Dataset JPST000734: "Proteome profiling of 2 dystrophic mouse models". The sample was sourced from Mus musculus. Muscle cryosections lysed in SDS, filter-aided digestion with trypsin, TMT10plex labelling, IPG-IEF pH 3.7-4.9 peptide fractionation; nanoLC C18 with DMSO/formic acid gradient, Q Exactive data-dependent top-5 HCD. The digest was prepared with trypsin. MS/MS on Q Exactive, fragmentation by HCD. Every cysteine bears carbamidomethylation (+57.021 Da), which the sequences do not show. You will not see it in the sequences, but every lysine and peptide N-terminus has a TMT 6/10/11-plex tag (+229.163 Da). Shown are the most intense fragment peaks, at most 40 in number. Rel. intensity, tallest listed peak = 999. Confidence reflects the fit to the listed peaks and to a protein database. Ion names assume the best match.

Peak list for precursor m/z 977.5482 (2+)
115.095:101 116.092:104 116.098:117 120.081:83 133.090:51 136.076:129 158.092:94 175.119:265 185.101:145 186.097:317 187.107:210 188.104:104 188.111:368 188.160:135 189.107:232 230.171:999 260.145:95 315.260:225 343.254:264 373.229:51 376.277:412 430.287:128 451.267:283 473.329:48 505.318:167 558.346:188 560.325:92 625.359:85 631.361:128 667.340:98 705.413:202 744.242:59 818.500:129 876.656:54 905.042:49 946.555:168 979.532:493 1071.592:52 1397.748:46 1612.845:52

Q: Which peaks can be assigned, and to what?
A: whole tag (230.171), y3 (451.267), y1 (175.119), b1 (343.254), a1 (315.260), b4 (705.413), b3 (558.346), b6 (946.555), Imm-Y (136.076), b5 (818.500), b2 (430.287), y5 (667.340), y1-NH3 (158.092), Imm-F (120.081)

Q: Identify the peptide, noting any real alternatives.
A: ISQFLQVLETDLYR
Conf.: 0.99

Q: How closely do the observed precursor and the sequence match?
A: Against the calculated m/z of 977.5460, the error is +2.3 ppm.